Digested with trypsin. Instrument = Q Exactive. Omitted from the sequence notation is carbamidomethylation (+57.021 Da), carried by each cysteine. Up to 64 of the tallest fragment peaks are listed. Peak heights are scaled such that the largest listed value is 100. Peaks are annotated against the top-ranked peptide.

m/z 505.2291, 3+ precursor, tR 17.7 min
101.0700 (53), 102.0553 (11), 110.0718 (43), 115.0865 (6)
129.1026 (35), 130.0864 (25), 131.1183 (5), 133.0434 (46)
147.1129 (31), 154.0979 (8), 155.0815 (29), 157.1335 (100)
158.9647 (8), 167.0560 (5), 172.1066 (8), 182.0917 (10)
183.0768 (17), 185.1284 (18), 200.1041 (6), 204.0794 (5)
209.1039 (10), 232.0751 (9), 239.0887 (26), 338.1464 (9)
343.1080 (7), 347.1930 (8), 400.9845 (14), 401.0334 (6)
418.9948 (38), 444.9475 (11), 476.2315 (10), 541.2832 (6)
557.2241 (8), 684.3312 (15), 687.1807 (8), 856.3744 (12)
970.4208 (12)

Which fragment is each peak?
- 147.1129: y1
- 347.1930: y3
- 476.2315: y4
- 684.3312: y6
- 856.3744: y8
- 970.4208: y9
- 185.1284: b2
- 129.1026: y1-H2O
- 130.0864: y1-NH3
- 157.1335: a2
- 172.1066: internal-QA-CO
- 200.1041: internal-QA
- 204.0794: internal-AC-CO
- 209.1039: internal-AH
- 232.0751: internal-AC
- 338.1464: internal-AHE
- 101.0700: imm Q
- 102.0553: imm E
- 110.0718: imm H
- 133.0434: imm C(cam)

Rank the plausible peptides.
ALQACNGDAHEAEK
Match confidence: firm
Other possibilities: none in contention